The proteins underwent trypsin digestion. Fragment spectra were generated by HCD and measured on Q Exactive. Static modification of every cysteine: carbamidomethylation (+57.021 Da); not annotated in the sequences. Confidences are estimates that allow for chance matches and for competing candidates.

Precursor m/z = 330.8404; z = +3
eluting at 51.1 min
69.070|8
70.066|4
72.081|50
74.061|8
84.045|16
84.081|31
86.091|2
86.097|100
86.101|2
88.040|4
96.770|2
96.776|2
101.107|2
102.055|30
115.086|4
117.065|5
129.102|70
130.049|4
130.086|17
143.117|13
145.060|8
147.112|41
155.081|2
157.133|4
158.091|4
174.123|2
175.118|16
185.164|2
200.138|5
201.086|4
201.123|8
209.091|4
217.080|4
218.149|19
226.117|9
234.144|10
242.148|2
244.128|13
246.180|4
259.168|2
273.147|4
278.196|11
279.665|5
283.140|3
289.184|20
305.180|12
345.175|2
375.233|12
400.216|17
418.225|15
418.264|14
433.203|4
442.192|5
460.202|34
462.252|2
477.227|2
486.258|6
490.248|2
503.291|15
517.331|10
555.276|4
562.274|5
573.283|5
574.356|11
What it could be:
- DKTDIEAAK (99%)
Mods: none; Elemental formula: C41H71N11O17; Monoisotopic mass: 989.5029 Da; Precursor mass error: -3.6 ppm; Matched intensity: 64%; Neutral mass: 989.499 Da; Order not fixed by the main ion series: D1-K2
Ion assignments: 147.112 -> y1, 74.061 -> y1 2+, 218.149 -> y2, 289.184 -> y3, 418.225 -> y4, 244.128 -> b2, 345.175 -> b3, 460.202 -> b4, 573.283 -> b5, 129.102 -> y1-H2O, 130.086 -> y1-NH3, 200.138 -> y2-H2O, 201.123 -> y2-NH3, 400.216 -> y4-H2O, 226.117 -> b2-H2O, 442.192 -> b4-H2O, 555.276 -> b5-H2O, 88.040 -> a1, 201.086 -> internal EA, 217.080 -> internal TD, 84.045 -> Imm-E-H2O, 84.081 -> Imm-K-NH3, 86.097 -> Imm-L/I, 101.107 -> Imm-K, 102.055 -> Imm-E
Likely also present: SGVLASK, 2+, precursor 331.20. Ions: 145.060 -> b2, 234.144 -> y2, 305.180 -> y3, 418.264 -> y4, 517.331 -> y5, 574.356 -> y6